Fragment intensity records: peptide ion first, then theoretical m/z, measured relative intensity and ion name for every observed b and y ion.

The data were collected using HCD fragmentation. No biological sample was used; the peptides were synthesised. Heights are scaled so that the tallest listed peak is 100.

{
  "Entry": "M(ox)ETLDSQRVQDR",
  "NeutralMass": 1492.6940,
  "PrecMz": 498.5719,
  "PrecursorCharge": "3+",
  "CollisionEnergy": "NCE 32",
  "peak_list": [[175.119, 22, "y1"], [209.606, 1, "y3(2+)"], [259.140, 1, "y4(2+)"], [277.085, 12, "b2"], [290.146, 2, "y2"], [337.191, 3, "y5(2+)"], [378.133, 3, "b3"], [401.220, 4, "y6(2+)"], [418.204, 5, "y3"], [444.736, 79, "y7(2+)"], [491.217, 1, "b4"], [502.249, 65, "y8(2+)"], [517.273, 5, "y4"], [558.791, 54, "y9(2+)"], [606.244, 1, "b5"], [609.315, 100, "y10(2+)"], [673.837, 27, "y11(2+)"]]
}

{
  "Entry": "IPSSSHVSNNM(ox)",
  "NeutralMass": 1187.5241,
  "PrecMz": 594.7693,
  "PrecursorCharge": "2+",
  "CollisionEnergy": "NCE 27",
  "peak_list": [[166.053, 15, "y1"], [211.144, 9, "b2"], [280.096, 11, "y2"], [298.176, 2, "b3"], [359.153, 1, "y6(2+)"], [385.208, 1, "b4"], [394.139, 4, "y3"], [398.203, 1, "b8(2+)"], [455.225, 2, "b9(2+)"], [472.240, 1, "b5"], [481.171, 13, "y4"], [489.701, 1, "y9(2+)"], [512.246, 7, "b10(2+)"], [538.227, 100, "y10(2+)"], [580.240, 4, "y5"], [609.299, 5, "b6"], [708.367, 11, "b7"], [717.298, 2, "y6"], [795.400, 3, "b8"], [804.331, 1, "y7"], [891.362, 3, "y8"], [909.442, 5, "b9"], [978.395, 15, "y9"], [1023.485, 7, "b10"], [1075.447, 12, "y10"]]
}

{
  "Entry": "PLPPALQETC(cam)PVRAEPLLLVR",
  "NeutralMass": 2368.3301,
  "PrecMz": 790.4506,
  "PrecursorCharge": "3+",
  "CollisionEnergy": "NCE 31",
  "peak_list": [[175.119, 15, "y1"], [211.144, 26, "b2"], [274.187, 1, "y2"], [308.197, 2, "b3"], [355.750, 2, "y6(2+)"], [387.271, 1, "y3"], [405.250, 1, "b4"], [500.355, 1, "y4"], [533.840, 2, "y9(2+)"], [631.901, 6, "y11(2+)"], [710.492, 17, "y6"], [711.916, 5, "y12(2+)"], [762.440, 23, "y13(2+)"], [826.961, 23, "y14(2+)"], [830.430, 5, "b15(2+)"], [839.535, 1, "y7"], [890.991, 37, "y15(2+)"], [910.572, 5, "y8"], [947.520, 33, "b9"], [947.533, 33, "y16(2+)"], [983.051, 41, "y17(2+)"], [1031.578, 100, "y18(2+)"], [1080.104, 71, "y19(2+)"], [1136.646, 1, "y20(2+)"]]
}

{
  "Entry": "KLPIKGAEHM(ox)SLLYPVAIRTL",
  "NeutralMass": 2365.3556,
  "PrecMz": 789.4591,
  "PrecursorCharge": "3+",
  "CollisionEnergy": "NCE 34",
  "peak_list": [[132.102, 1, "y1"], [242.186, 15, "b2"], [339.239, 6, "b3"], [385.250, 13, "y7(2+)"], [389.251, 6, "y3"], [452.323, 2, "b4"], [502.335, 5, "y4"], [561.310, 4, "b10(2+)"], [573.372, 16, "y5"], [604.826, 6, "b11(2+)"], [661.368, 6, "b12(2+)"], [672.440, 10, "y6"], [717.911, 5, "b13(2+)"], [765.429, 2, "y13(2+)"], [769.493, 100, "y7"], [932.556, 37, "y8"], [958.027, 5, "y17(2+)"], [974.578, 2, "b9"], [1045.641, 20, "y9"], [1063.096, 6, "y19(2+)"], [1158.724, 4, "y10"], [1245.757, 10, "y11"]]
}